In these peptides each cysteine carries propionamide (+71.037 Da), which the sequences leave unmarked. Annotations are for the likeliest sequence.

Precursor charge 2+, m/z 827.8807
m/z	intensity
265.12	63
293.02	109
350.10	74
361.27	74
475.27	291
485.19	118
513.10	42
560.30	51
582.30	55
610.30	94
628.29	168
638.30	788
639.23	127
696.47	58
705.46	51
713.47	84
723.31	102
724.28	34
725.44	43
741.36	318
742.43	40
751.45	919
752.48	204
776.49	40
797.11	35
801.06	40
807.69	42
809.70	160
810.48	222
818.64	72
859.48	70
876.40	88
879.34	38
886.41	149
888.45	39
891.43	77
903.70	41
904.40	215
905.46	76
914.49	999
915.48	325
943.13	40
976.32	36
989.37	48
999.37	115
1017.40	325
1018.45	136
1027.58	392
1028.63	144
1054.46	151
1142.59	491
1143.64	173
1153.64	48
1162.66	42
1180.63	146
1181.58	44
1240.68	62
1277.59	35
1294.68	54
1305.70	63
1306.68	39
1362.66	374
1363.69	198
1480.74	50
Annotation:
361.27,y2 +WR
475.27,y3 +N
638.30,y4 +Y
751.45,y5 +L
914.49,y6 +Y
1027.58,y7 +L
1142.59,y8 +D
1305.70,y9 +Y
1362.66,y10 +G
293.02,b2 +YE
350.10,b3 +G
513.10,b4 +Y
628.29,b5 +D
741.36,b6 +L
904.40,b7 +Y
1017.40,b8 +L
1180.63,b9 +Y
1294.68,b10 +N
1480.74,b11 +W
610.30,b5-H2O
723.31,b6-H2O
886.41,b7-H2O
999.37,b8-H2O
1162.66,b9-H2O
1277.59,b10-NH3
265.12,a2
485.19,a4
876.40,a7
639.23,y4 13C
724.28,b6-H2O 13C
742.43,b6 13C
752.48,y5 13C
905.46,b7 13C
915.48,y6 13C
1018.45,b8 13C
1028.63,y7 13C
1143.64,y8 13C
1181.58,b9 13C
1306.68,y9 13C
1363.69,y10 13C
Assignment: YEGYDLYLYNWR (prob. 0.99)
Modified residues: none
Chemical formula: C80H103N17O22
Theoretical neutral mass: 1653.7464 Da
Share of listed intensity explained: 84%
Bond coverage: 10 of 11
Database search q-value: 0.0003
Precursor neutral mass: 1653.747 Da

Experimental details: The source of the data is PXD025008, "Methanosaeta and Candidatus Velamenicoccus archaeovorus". The sample: run type: fraction series; organism: Methanosaeta and Candidatus Velamenicoccus archaeovorus (enrichment culture); material: cells; medium: methanogenic medium with limonene as carbon source; fraction: gel slice 02. The proteins had been digested by trypsin. MS/MS on LTQ Orbitrap Velos, fragmentation by CID. The fragment scans are low resolution (about ±0.5 m/z).